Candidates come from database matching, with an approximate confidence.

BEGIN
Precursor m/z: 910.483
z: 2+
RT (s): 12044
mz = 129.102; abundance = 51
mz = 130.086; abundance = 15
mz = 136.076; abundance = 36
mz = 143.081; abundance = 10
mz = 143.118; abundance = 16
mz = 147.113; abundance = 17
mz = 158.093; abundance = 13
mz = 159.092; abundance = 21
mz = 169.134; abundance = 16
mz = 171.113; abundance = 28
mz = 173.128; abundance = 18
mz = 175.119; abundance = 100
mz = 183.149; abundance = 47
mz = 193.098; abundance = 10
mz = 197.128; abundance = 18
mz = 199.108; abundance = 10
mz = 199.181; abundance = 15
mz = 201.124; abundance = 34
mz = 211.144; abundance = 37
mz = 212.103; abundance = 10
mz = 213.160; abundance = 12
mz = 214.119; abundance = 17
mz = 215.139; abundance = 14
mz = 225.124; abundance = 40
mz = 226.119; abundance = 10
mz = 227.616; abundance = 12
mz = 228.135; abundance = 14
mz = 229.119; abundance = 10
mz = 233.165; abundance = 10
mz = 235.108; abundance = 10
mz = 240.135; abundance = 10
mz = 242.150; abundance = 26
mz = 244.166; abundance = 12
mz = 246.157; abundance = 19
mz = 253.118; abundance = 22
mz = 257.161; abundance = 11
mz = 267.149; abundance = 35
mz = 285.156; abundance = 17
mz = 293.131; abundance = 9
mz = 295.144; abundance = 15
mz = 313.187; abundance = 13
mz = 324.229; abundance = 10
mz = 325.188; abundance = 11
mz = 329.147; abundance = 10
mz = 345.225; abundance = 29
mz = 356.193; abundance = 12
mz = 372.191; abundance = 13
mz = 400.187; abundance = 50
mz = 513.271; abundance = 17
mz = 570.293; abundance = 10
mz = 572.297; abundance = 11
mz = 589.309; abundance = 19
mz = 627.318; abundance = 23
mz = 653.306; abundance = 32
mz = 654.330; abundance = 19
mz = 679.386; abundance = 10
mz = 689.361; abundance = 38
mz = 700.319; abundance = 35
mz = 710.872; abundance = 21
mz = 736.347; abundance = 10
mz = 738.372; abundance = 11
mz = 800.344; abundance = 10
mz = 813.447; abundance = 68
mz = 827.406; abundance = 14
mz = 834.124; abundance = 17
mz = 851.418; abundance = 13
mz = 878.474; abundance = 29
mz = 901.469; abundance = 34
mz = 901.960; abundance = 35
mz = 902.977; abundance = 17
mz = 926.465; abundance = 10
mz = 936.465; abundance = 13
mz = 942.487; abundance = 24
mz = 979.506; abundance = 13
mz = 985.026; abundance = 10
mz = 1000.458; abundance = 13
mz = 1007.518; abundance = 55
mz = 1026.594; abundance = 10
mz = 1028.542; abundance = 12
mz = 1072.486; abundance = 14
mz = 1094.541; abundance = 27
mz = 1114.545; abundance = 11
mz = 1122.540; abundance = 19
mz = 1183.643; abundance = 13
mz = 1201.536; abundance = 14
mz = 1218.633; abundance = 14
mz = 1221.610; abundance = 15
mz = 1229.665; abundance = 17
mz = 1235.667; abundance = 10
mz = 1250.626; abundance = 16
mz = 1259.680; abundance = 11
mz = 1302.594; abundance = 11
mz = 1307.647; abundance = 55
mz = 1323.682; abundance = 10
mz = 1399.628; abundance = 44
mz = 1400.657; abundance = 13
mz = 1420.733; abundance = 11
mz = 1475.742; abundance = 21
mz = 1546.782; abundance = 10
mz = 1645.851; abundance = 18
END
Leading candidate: SLIERVDELYQEAVR
Conf.: 99%
Mods: none | Elemental formula: C79H130N22O27 | Calculated mass: 1818.9476 Da | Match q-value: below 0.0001 | Neutral mass: 1818.951 Da
Fragment ions: 175.119 y1, 813.447 b7, 1007.518 y8, 689.361 y11^2, 136.076 imm Y, 901.960 prec-17^2, 201.124 b2, 901.469 prec-18^2, 878.474 y7, 345.225 y3, 942.487 b8, 1475.742 b12, 1122.540 y9, 1645.851 b14, 173.128 a2, 1221.610 y10, 1218.633 b10, 158.093 y1-17, 738.372 b12^2, 257.161 y2-17, 1546.782 b13, 329.147 internal QEA

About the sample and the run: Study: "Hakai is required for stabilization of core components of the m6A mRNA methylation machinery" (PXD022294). Sample source (organism): Drosophila melanogaster. Experimental condition: strain: S2R+; material: cells; genotype: control knockdown (lacZ dsRNA). Protease for the digest: trypsin. Precursors were fragmented using HCD; instrument: Q Exactive Plus.